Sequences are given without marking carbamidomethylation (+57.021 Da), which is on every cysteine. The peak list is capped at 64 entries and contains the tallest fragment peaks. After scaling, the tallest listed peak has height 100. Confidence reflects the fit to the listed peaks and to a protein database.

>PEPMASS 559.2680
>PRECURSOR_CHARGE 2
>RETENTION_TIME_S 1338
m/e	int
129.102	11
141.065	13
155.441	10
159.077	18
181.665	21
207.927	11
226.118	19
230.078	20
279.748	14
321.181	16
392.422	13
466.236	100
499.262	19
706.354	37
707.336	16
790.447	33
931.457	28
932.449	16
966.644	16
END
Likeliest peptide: GEPQHFTSSK (90%)
Mods: none
Molecular formula: C48H72N14O17
Theoretical neutral mass: 1116.5200 Da
Precursor error: +1.3 ppm
Bonds covered: 3 of 9
Protein match: Trehalase (Rv2402, P71741)
Residues: 470-479
Organism: Mycobacterium tuberculosis
Neutral mass: 1116.521 Da
Fragment ions:
129.10: y1-H2O
159.08: a2
226.12: internal PQ
321.18: y3
466.24: y8 2+
706.35: y6
931.46: y8

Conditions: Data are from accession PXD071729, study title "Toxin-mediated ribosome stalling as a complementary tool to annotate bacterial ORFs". Sample origin: Mycobacterium tuberculosis H37Rv. Proteins were subjected to digestion with trypsin. Run on Orbitrap Eclipse.